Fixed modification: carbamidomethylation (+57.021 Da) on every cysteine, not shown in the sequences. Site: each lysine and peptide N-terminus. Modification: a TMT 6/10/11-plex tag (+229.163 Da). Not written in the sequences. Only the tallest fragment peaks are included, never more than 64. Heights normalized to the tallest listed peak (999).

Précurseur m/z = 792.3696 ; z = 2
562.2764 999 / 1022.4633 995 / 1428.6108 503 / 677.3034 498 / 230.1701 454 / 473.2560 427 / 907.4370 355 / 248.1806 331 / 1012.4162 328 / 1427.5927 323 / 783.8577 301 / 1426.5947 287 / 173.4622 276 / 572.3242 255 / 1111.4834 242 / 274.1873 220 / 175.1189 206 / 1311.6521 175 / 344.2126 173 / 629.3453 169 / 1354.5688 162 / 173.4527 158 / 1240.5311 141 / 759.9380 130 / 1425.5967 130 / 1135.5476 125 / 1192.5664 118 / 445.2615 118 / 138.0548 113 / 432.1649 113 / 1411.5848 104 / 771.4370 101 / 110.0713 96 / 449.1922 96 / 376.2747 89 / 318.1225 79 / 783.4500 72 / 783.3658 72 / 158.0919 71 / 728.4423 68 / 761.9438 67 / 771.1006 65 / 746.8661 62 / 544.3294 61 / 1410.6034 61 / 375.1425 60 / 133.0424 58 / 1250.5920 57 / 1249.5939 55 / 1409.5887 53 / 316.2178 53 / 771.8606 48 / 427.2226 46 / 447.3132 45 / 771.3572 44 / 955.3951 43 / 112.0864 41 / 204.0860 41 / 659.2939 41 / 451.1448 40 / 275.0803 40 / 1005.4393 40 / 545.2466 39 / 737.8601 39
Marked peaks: 175.12 (y1 +R) | 449.19 (y4 +GGC) | 562.28 (y5 +I) | 677.30 (y6 +D) | 955.40 (y8 +YD) | 1012.42 (y9 +G) | 1111.48 (y10 +V) | 1240.53 (y11 +E) | 344.21 (b1 +N) | 473.26 (b2 +E) | 572.32 (b3 +V) | 629.35 (b4 +G) | 907.44 (b6 +YD) | 1022.46 (b7 +D) | 1135.55 (b8 +I) | 1192.57 (b9 +G) | 1249.59 (b10 +G) | 158.09 (y1-NH3) | 318.12 (y2-NH3) | 375.14 (y3-NH3) | 432.16 (y4-NH3) | 545.25 (y5-NH3) | 659.29 (y6-H2O) | 1005.44 (b7-NH3) | 316.22 (a1) | 445.26 (a2) | 544.33 (a3) | 783.37 (prec-H2O++) | 783.86 (prec-NH3++) | 275.08 (int(GGC)) | 451.14 (int(GYDD)) | 112.09 (immonium R-NH3) | 133.04 (immonium C(cam)) | 230.17 (tag ion) | 1250.59 (b10 isotope)
Candidates: {"NEVGYDDIGGCR": "near certain"}
Molecular formula: C62[13C]4H103N18[15N]O24S
Explained intensity: 64%
Bond coverage: 10 of 11
Observed mass: 1582.725 Da

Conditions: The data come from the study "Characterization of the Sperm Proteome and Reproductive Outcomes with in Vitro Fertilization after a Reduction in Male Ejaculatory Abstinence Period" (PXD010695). Sample organism: Homo sapiens. The sample: material: sperm from semen; clinical group: normal. The protein sample was treated with trypsin for digestion. The measurements used Orbitrap Fusion as the mass spectrometer and HCD for fragmentation.